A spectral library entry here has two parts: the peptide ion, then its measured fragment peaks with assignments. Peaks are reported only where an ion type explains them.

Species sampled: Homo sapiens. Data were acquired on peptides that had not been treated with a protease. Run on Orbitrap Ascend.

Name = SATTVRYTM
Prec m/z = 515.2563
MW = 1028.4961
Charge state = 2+
131.082 / 330 [a2]
136.076 / 162 [Imm-Y]
150.059 / 95 [y1]
159.077 / 94 [b2]
175.108 / 38 [int TT-28]
185.093 / 46 [int TT-18]
203.103 / 23 [int TT]
242.114 / 22 [b3-18]
251.106 / 49 [y2]
260.125 / 44 [b3]
343.161 / 54 [b4-18]
458.273 / 19 [int TTVR]
570.271 / 174 [y4]
616.344 / 56 [b6]
651.331 / 18 [y5-18]
669.339 / 511 [y5]
751.412 / 21 [a7]
752.374 / 22 [y6-18]
761.396 / 30 [b7-18]
770.388 / 619 [y6]
779.404 / 46 [b7]
852.457 / 25 [a8]
853.427 / 157 [y7-18]
862.445 / 86 [b8-18]
871.436 / 1000 [y7]
880.453 / 70 [b8]
924.457 / 164 [y8-18]
942.474 / 41 [y8]
$$$$
Match probability: 99%

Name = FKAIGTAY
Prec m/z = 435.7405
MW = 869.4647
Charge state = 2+
120.081 / 190 [Imm-F]
136.076 / 631 [Imm-Y]
182.081 / 1000 [y1]
253.119 / 255 [y2]
276.172 / 92 [b2]
347.208 / 76 [b3]
393.178 / 47 [y4-18]
600.350 / 176 [b6-18]
618.360 / 145 [b6]
671.386 / 156 [b7-18]
689.399 / 216 [b7]
723.409 / 78 [y7]
$$$$
Match probability: 99%

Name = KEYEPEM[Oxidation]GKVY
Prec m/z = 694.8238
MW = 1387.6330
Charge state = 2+
136.076 / 22 [Imm-Y]
240.135 / 79 [b2-18]
258.145 / 28 [b2]
281.149 / 26 [y2]
374.138 / 27 [int PEM[Oxidation]]
421.209 / 31 [b3]
466.266 / 27 [y4]
532.242 / 40 [b4-18]
550.253 / 125 [b4]
559.255 / 129 [int PEM[Oxidation]GK]
595.283 / 52 [b10-18^2]
685.817 / 45 [prec-18^2]
775.401 / 38 [y7-64]
776.346 / 39 [b6]
839.398 / 108 [y7]
968.445 / 35 [y8]
980.413 / 41 [b8]
1044.499 / 41 [b9-64]
1108.501 / 100 [b9]
1131.504 / 62 [y9]
1179.572 / 106 [a10]
1207.567 / 395 [b10]
1388.640 / 1000 [prec]
$$$$
Match probability: 99%

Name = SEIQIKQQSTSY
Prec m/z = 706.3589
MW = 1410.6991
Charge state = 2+
136.076 / 280 [Imm-Y]
182.082 / 389 [y1]
189.087 / 674 [a2]
217.082 / 719 [b2]
251.102 / 208 [y2-18]
269.113 / 566 [y2]
330.167 / 230 [b3]
458.225 / 519 [b4]
478.262 / 145 [b8^2]
571.309 / 347 [b5]
841.406 / 1000 [y7]
954.495 / 361 [y8]
1065.526 / 316 [y9-17]
1082.552 / 344 [y9]
1143.605 / 267 [b10]
1195.623 / 292 [y10]
$$$$
Match probability: 99%

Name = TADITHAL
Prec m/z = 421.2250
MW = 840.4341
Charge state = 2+
110.071 / 287 [Imm-H]
145.097 / 1000 [a2]
155.082 / 55 [b2-18]
173.092 / 240 [b2]
201.124 / 68 [int DI-28]
209.104 / 155 [int HA]
229.119 / 35 [int DI]
239.114 / 233 [int TH]
288.119 / 123 [b3]
310.152 / 104 [int THA]
340.198 / 363 [y3]
352.199 / 57 [int ITH]
423.234 / 84 [y4-18]
441.246 / 248 [y4]
467.225 / 281 [int DITH]
554.331 / 144 [y5]
651.343 / 34 [y6-18]
669.357 / 735 [y6]
740.391 / 178 [y7]
$$$$
Match probability: 99%